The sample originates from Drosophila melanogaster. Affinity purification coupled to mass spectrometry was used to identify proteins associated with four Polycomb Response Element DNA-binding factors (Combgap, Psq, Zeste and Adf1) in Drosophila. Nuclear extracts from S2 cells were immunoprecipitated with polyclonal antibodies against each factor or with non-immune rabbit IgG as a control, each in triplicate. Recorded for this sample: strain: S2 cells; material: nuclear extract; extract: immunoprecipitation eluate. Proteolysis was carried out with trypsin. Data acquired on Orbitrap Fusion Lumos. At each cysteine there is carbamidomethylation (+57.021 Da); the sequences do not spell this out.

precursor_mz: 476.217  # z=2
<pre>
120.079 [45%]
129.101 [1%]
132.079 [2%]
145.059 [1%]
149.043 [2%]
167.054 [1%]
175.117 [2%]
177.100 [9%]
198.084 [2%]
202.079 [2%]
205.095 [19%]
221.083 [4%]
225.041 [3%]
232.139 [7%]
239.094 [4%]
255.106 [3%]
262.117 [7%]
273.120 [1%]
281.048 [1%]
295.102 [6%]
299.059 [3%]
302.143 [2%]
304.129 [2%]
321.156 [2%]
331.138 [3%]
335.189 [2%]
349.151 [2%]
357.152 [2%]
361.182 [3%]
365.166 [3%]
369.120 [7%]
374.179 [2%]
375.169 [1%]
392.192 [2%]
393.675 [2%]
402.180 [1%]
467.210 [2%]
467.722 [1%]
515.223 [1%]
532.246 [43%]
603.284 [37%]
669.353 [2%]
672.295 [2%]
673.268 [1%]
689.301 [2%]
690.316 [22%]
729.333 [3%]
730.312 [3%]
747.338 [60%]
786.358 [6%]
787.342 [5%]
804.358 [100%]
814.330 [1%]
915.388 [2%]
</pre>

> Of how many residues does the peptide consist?
The peptide is 10 residues long.

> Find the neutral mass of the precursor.
950.419 Da, from (m/z − 1.00728) × 2.

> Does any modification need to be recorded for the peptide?
No, none to report.

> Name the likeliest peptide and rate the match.
FGGSAGNEGR - 99%

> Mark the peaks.
175.117 [y1] | 232.139 [y2] | 361.182 [y3] | 532.246 [y5] | 603.284 [y6] | 302.143 [y6++] | 690.316 [y7] | 747.338 [y8] | 374.179 [y8++] | 804.358 [y9] | 205.095 [b2] | 262.117 [b3] | 349.151 [b4] | 515.223 [y5-NH3] | 672.295 [y7-H2O] | 729.333 [y8-H2O] | 730.312 [y8-NH3] | 365.166 [y8-H2O++] | 786.358 [y9-H2O] | 787.342 [y9-NH3] | 393.675 [y9-H2O++] | 331.138 [b4-H2O] | 402.180 [b5-H2O] | 177.100 [a2] | 321.156 [a4] | 467.210 [precursor-H2O++] | 145.059 [int. GS] | 273.120 [int. GGSA] | 120.079 [imm. F]

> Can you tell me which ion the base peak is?
Peak m/z 804.358 -> y9: the last 9 residues (GGSAGNEGR), charge 1+.

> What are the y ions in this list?
y1, y2, y3, y5, y6, y7, y8 and y9.

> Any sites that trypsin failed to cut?
No missed cleavages.

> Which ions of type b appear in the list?
b2, b3 and b4.